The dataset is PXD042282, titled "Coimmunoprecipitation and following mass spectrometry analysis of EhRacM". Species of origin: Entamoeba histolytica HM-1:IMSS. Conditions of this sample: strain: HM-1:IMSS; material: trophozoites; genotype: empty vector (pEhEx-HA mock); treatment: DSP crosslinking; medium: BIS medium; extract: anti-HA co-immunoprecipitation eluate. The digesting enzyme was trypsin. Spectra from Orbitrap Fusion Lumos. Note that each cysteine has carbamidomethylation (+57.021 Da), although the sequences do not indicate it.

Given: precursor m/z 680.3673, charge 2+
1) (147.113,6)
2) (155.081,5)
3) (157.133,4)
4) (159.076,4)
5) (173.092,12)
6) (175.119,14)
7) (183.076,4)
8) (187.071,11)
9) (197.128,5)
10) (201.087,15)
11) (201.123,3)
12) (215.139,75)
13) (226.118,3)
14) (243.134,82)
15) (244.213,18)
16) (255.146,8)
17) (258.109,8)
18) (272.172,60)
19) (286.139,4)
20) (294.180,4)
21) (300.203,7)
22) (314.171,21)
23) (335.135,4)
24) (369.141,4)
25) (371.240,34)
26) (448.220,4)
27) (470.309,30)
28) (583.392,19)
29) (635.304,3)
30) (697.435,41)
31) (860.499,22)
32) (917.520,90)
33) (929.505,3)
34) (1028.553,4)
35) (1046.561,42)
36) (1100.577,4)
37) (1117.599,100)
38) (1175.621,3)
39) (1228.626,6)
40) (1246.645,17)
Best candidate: LEAEGYNLVVPR, 99%
Monoisotopic mass: 1358.7194 Da
Error: +0.5 ppm
Backbone bonds with an ion: 11 of 11
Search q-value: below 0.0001
Protein: Orn/Arg/Lys decarboxylase, putative (EHI_098380, C4LXC0)
Protein's organism: Entamoeba histolytica
Precursor neutral mass: 1358.720 Da
Stretches of unproven order: none
Ions assigned:
| m/z | ion |
|---|---|
| 159.076 | int(EG-CO) |
| 173.092 | int(EA-CO) |
| 175.119 | y1 |
| 183.076 | int(EA-H2O) |
| 187.071 | int(EG) |
| 197.128 | int(VP) |
| 201.087 | int(EA) |
| 215.139 | a2 |
| 243.134 | b2 |
| 255.146 | y2-NH3 |
| 258.109 | int(AEG) |
| 272.172 | y2 |
| 314.171 | b3 |
| 335.135 | int(GYN) |
| 371.240 | y3 |
| 448.220 | int(GYNL) |
| 470.309 | y4 |
| 583.392 | y5 |
| 697.435 | y6 |
| 860.499 | y7 |
| 917.520 | y8 |
| 1028.553 | y9-H2O |
| 1046.561 | y9 |
| 1100.577 | y10-NH3 |
| 1117.599 | y10 |
| 1228.626 | y11-H2O |
| 1246.645 | y11 |